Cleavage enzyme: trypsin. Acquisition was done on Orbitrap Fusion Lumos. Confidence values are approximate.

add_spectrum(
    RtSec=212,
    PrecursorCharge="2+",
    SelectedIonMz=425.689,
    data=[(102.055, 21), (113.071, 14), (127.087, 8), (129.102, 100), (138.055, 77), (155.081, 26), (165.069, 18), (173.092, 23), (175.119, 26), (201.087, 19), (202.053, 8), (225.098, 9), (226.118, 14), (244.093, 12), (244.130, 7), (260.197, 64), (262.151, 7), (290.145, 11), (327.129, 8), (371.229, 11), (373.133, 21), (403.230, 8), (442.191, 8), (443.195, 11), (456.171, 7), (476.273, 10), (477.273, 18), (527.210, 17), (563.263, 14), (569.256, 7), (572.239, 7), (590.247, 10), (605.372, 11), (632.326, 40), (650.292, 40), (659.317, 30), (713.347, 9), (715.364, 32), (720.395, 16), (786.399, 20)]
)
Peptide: AESC(+57.02)LDR
Match confidence: 0.99
Other candidates: none
Mods: carbamidomethylation on C4 | Formula: C32H55N11O14S | Explained intensity: 20% | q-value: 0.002 | Order not shown by the fragments: A1-E2
Fragment ions:
mz,ion
102.055,immonium E
173.092,a2
175.119,y1
201.087,b2
290.145,y2
403.230,y3
563.263,y4
650.292,y5